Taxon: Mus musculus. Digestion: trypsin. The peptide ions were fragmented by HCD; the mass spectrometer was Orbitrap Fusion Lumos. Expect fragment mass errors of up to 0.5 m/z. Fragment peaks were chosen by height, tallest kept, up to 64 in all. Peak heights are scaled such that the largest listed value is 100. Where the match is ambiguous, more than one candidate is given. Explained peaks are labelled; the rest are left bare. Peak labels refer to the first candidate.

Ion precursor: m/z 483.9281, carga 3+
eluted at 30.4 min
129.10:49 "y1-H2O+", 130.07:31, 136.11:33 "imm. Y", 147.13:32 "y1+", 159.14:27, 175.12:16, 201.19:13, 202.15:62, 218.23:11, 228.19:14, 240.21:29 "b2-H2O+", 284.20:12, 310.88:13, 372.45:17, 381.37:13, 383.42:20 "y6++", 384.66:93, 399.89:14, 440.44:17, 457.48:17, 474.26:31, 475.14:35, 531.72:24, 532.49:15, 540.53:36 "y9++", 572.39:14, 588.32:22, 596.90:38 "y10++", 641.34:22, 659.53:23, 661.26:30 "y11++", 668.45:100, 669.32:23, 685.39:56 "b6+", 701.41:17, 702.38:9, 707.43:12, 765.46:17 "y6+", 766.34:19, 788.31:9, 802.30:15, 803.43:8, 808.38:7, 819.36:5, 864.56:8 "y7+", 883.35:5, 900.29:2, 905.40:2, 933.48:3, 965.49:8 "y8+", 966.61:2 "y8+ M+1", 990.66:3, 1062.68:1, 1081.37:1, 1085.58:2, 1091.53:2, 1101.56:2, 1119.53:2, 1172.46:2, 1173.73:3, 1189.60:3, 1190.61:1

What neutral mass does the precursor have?
By the relation M = (m/z − 1.00728) × 3, M is 1448.762 Da.

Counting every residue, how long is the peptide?
12 residues.

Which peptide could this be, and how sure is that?
EQLNTVGLRYEK
Confidence: very high, 99%